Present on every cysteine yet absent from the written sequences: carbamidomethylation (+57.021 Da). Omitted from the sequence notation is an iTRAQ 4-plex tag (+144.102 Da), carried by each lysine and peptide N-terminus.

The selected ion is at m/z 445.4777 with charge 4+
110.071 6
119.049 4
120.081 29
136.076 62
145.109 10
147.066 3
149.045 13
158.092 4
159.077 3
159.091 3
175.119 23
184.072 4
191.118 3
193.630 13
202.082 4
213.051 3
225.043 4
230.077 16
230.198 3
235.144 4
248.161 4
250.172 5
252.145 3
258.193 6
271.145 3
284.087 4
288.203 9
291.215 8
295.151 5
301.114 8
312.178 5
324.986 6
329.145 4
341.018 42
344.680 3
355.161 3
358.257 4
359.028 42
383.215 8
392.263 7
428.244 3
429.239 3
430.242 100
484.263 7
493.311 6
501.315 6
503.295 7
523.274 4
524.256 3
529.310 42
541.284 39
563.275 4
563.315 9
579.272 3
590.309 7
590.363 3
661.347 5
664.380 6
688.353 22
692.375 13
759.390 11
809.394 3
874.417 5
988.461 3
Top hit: LGDVYVNDAFGTAHR - 99%
Precursor mass error: -2.9 ppm; Cleavages seen: 13 of 14; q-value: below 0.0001; Stretches of unproven order: G2-D3
Interpreted peaks: imm(H) at 110.07 | imm(F) at 120.08 | imm(Y) at 136.08 | tag ion at 145.11 | y1-NH3+ at 158.09 | int GT at 159.08 | y1+ at 175.12 | int ND-CO at 202.08 | int ND at 230.08 | a1+ at 230.20 | b1+ at 258.19 | y5++ at 271.15 | y2-NH3+ at 295.15 | int NDA at 301.11 | y2+ at 312.18 | int VND at 329.15 | y6++ at 344.68 | y3+ at 383.22 | b3+ at 430.24 | y4+ at 484.26 | a4+ at 501.32 | y5-H2O+ at 523.27 | y5-NH3+ at 524.26 | b4+ at 529.31 | y5+ at 541.28 | a5+ at 664.38 | y6+ at 688.35 | b5+ at 692.38 | y7+ at 759.39 | y8+ at 874.42 | y9+ at 988.46

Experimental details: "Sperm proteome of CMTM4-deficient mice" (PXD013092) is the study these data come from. Organism(s): Mus musculus. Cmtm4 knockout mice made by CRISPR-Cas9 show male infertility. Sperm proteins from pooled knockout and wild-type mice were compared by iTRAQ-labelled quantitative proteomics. The sample: material: sperm; itraq mix: Cmtm4 knockout and wild type. The digestion used trypsin. Acquisition instrument: Q Exactive.